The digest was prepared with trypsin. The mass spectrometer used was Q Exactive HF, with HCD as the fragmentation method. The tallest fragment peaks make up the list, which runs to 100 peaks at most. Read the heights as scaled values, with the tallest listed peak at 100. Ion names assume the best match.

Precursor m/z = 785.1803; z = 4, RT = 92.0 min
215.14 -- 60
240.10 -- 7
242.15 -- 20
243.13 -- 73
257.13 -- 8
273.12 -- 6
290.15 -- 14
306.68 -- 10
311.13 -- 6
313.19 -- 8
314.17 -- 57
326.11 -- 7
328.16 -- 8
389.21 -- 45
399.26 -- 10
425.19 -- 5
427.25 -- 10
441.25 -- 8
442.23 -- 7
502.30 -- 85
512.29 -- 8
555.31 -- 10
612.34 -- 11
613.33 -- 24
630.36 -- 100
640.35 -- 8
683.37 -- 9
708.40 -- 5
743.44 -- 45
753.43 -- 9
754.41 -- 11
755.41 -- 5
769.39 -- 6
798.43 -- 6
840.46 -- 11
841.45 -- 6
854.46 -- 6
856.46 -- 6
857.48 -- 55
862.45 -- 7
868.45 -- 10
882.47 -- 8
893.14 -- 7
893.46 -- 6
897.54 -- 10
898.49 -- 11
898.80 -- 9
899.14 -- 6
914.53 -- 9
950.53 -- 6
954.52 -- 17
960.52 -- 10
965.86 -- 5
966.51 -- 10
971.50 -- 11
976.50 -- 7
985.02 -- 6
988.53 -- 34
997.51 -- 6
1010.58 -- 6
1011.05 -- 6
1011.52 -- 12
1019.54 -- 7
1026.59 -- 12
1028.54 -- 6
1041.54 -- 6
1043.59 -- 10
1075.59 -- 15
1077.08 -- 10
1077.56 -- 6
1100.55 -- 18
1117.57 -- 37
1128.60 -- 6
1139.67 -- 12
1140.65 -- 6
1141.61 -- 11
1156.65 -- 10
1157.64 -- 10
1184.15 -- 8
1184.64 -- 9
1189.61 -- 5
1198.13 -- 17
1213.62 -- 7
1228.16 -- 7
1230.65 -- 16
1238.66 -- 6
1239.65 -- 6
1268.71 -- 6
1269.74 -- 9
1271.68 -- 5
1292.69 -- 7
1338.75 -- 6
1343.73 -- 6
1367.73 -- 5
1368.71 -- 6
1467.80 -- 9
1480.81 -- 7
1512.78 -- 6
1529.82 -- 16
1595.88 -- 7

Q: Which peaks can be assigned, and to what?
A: y2 +DR (290.15), y3 +V (389.21), y4 +I (502.30), y5 +Q (630.36), y6 +L (743.44), y7 +N (857.48), y8 +M (988.53), y9 +E (1117.57), y10 +I (1230.65), y11 +L (1343.73), y13 +GE (1529.82), y21++ (1228.16), y25+++ (965.86), b2 +LE (243.13), b3 +A (314.17), b4 +L (427.25), b5 +Q (555.31), b6 +Q (683.37), b7 +A (754.41), b8 +Q (882.47), b9 +E (1011.52), b12 +IDK (1367.73), b13 +L (1480.81), b17++ (954.52), b19++ +IE (1075.59), b21++ +MN (1198.13), y2-NH3 (273.12), y5-H2O (612.34), y5-NH3 (613.33), y5-H2O++ (306.68), y7-NH3 (840.46), y8-NH3 (971.50), y9-NH3 (1100.55), y10-NH3 (1213.62), b21-NH3++ (1189.61), a2 (215.14), a4 (399.26), int. LQ (242.15), int. QQ (257.13), int. ALQ (313.19), int. QQA (328.16), int. ALQQ (441.25), int. EALQ (442.23)

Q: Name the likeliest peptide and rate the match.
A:
- LEALQQAQEIDKLKGELIEMNLQIVDR, 99%